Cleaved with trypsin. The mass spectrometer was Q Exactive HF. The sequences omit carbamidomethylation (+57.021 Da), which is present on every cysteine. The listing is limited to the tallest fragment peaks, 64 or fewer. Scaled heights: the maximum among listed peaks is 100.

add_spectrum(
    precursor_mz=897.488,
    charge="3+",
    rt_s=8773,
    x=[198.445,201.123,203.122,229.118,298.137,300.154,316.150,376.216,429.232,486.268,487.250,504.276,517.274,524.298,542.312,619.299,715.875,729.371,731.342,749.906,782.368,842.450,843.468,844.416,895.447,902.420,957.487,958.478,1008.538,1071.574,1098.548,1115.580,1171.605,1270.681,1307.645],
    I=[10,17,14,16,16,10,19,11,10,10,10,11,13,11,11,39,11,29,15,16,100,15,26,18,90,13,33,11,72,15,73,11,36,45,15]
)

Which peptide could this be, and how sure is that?
LDSILSGKLDEVIDALILYDQTQK - secure, 99%

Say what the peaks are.
* 201.123 = a2
* 229.118 = b2
* 298.137 = b3-H2O
* 300.154 = IDA internal
* 316.150 = b3
* 376.216 = y3
* 429.232 = b4
* 486.268 = y4-H2O
* 487.250 = y4-NH3
* 504.276 = y4
* 524.298 = b5-H2O
* 542.312 = b5
* 619.299 = y5
* 749.906 = b14 2+
* 782.368 = y6
* 895.447 = y7
* 1008.538 = y8
* 1171.605 = b11
* 1270.681 = b12

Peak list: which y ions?
y3, y4, y5, y6, y7 and y8.

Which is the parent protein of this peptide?
Peptide chain release factor 1 (prfA, Q8DU64), residues 330 to 353.

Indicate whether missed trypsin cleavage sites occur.
1 missed, following K8.

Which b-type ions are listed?
b2, b3, b4, b5, b11, b12 and b14.